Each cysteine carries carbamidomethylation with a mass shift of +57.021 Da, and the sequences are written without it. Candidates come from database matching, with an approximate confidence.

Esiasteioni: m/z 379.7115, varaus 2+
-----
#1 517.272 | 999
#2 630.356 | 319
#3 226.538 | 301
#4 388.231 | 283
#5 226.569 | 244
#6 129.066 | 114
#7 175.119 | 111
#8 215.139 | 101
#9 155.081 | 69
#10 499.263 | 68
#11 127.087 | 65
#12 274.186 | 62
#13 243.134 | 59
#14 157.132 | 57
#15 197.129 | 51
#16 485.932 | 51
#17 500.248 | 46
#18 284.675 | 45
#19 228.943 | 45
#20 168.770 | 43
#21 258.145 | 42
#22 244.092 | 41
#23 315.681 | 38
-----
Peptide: GAIENVR (0.99)
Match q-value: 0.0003 | Organism: Fervidobacterium pennivorans | Precursor neutral mass: 757.408 Da
Fragment annotation:
b2 129.066
y1 175.119
IE-CO internal 215.139
IE internal 243.134
EN internal 244.092
y2 274.186
y5^2 315.681
y3 388.231
y4-H2O 499.263
y4-NH3 500.248
y4 517.272
y5 630.356

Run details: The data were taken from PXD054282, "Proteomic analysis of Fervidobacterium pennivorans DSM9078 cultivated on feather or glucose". Organism: Fervidobacterium pennivorans DSM 9078. Recorded for this sample: strain: DSM 9078; genome: CP003260. Proteolytic enzyme: trypsin. Instrument: Orbitrap Exploris 480.